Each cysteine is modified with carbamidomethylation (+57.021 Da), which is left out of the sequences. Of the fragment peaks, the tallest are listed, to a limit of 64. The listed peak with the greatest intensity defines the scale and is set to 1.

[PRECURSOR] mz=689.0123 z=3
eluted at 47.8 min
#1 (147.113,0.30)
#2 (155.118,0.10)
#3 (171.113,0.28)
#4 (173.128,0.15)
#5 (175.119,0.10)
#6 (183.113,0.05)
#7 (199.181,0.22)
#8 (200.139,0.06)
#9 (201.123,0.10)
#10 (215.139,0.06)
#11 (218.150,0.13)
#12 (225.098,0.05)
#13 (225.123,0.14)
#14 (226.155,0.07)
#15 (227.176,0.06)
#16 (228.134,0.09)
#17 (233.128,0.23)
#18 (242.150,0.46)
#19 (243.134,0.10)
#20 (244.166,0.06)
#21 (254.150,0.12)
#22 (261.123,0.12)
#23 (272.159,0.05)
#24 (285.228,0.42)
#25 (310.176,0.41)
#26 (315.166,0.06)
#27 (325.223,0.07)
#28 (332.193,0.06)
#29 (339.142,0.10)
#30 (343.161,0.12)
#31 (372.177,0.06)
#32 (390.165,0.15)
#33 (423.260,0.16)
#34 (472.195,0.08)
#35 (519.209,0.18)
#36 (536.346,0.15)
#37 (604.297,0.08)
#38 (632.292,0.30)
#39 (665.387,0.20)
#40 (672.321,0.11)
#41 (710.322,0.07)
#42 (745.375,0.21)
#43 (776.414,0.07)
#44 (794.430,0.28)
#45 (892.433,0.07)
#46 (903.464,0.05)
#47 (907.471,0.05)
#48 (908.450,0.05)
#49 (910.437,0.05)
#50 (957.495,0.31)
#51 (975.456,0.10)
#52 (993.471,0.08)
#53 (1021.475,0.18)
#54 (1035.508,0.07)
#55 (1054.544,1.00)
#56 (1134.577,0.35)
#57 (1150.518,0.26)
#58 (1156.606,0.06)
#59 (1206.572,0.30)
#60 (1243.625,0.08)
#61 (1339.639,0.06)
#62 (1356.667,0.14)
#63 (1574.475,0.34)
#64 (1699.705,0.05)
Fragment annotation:
- y1 +K, 147.113
- y2 +Y, 310.176
- y3 +L, 423.260
- y4 +L, 536.346
- y5 +E, 665.387
- y6 +E, 794.430
- y7 +Y, 957.495
- y8 +P, 1054.544
- y11 +NST, 1356.667
- b2 +LG, 171.113
- b3 +T, 272.159
- b9, 910.437
- y6-H2O, 776.414
- y11-NH3, 1339.639
- b3-H2O, 254.150
- b9-H2O, 892.433
- b10-H2O, 993.471
- a3, 244.166
- int TVN, 315.166
- int NSH, 339.142
- int EEL, 372.177
- int PYE, 390.165
- int PYEE, 519.209
- int PYEEL, 632.292
- int PYEELL, 745.375
Sequence: LGTVNSHNSTPYEELLYK
Conf.: 99%
Elemental formula: C92H141N23O31
Theoretical neutral mass: 2064.0164 Da
Error: -0.6 ppm
Explained intensity: 48%
Bonds covered: 12 of 17
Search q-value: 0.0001
Protein's organism: Schistosoma mansoni
Order not shown by the fragments: L1-G2, V4-H7, N8-S9

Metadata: Species sampled: Schistosoma mansoni. Sample details: material: esophageal fragment; time: adult, 45 days after mouse infection. Digestion protease: trypsin.